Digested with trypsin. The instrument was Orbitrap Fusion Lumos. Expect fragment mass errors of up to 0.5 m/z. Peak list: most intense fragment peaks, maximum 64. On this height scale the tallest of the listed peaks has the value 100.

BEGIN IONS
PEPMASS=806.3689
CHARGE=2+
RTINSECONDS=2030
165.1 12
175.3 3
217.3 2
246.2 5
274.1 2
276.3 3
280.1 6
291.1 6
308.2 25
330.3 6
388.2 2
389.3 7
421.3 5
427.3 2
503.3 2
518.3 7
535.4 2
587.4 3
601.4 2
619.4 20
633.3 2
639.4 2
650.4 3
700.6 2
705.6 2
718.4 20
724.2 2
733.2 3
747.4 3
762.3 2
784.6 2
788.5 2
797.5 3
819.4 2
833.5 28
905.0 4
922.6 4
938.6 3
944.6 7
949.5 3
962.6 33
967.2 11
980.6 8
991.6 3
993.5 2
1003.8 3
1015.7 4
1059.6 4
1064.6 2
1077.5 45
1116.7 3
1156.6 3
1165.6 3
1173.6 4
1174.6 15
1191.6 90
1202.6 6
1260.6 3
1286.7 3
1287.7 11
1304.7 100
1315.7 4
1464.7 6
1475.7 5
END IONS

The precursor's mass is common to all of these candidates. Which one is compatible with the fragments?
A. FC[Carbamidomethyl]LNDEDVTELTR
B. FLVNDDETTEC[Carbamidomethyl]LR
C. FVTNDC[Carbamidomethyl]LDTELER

Best fit: A
Ion types: b and y; matched: 18 for A, 4 for B and 5 for C.

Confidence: confident, 99%
Peak labels: y1 = 175.3; y2 = 276.3; y3 = 389.3; y5 = 619.4; y6 = 718.4; y7 = 833.5; y8 = 962.6; y9 = 1077.5; y10 = 1191.6; y11 = 1304.7; y12 = 1464.7; b2 = 308.2; b3 = 421.3; b4 = 535.4; b5 = 650.4; b8 = 993.5; y5-H2O = 601.4; y8-H2O = 944.6; y9-H2O = 1059.6; y10-H2O = 1173.6; y10-NH3 = 1174.6; y11-H2O = 1286.7; y11-NH3 = 1287.7; b2-NH3 = 291.1; b5-NH3 = 633.3; b6-NH3 = 762.3; a2 = 280.1; prec-H2O^2 = 797.5